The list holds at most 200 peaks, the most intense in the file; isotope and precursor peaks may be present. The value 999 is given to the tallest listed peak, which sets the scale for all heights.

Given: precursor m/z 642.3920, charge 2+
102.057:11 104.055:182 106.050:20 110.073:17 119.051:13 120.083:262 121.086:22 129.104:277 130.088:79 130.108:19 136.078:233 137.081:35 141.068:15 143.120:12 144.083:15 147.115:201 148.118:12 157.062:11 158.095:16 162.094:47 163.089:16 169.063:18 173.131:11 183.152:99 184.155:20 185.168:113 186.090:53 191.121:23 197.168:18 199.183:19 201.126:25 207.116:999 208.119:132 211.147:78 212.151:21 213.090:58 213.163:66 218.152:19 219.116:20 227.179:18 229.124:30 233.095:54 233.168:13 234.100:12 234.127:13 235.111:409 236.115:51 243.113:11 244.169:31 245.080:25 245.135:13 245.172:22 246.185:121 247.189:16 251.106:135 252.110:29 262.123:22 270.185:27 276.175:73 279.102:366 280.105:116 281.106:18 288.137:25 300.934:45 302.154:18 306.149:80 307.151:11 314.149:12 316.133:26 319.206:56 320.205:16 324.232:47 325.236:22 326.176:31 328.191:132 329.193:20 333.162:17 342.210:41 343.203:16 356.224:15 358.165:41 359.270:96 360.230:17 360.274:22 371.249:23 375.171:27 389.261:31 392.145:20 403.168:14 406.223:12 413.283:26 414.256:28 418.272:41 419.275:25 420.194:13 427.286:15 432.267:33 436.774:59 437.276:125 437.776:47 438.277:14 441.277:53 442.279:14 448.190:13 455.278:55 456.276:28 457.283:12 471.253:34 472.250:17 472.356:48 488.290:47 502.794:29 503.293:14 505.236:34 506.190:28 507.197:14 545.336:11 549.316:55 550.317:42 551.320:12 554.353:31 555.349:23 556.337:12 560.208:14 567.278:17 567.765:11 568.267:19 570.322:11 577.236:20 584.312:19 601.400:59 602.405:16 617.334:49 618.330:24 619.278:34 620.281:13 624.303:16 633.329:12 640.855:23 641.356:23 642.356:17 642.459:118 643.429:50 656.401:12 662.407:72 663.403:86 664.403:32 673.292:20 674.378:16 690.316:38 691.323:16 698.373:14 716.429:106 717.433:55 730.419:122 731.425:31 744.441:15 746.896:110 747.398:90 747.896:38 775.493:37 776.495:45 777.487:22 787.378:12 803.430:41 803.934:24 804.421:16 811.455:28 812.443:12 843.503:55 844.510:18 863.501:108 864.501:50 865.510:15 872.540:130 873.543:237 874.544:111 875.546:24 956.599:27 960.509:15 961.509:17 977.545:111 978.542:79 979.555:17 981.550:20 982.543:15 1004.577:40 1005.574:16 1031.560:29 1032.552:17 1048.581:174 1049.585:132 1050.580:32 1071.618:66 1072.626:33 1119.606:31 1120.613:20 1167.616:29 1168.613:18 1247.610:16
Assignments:
- y(1), 147.115
- y(2), 246.185
- y(3), 360.230
- y(5), 488.290
- y(6), 617.334
- y(7), 730.419
- y(8), 843.503
- y(9), 956.599
- y(10), 1071.618
- b(2), 213.163
- b(3), 328.191
- b(4), 441.277
- y(1)-H2O, 129.104
- y(1)-NH3, 130.088
- y(3)-NH3, 343.203
- a(2), 185.168
- a(4), 413.283
- immonium E, 102.057
- y(1)-H2O M+1, 130.108
- y(1) M+1, 148.118
- y(2) M+1, 247.189
- b(3) M+1, 329.193
- b(4) M+1, 442.279
- y(7) M+1, 731.425
- y(8) M+1, 844.510
- y(10) M+1, 1072.626
Proposed peptide: VLDLILEGANVK (99%)
Modifications: none; Monoisotopic mass: 1282.7497 Da; Error: +15.4 ppm; From protein: Efflux transporter (yxkD, A0A1D2KND6)
Likely co-fragmented peptide: SFANFDEIIVK (2+, m/z 641.85): b(2) 235.111, b(3) 306.149, y(3) 359.270, b(4) 420.194, y(4) 472.356, y(5) 601.400, y(6) 716.429, y(7) 863.501, y(8) 977.545, y(9) 1048.581

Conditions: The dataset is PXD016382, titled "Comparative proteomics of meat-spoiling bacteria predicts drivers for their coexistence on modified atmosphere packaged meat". The sample: material: bacterial cells; medium: meat simulation medium; time: exponential growth phase. The sample was digested using trypsin. Acquisition details: instrument Q Exactive HF-X, fragmentation HCD.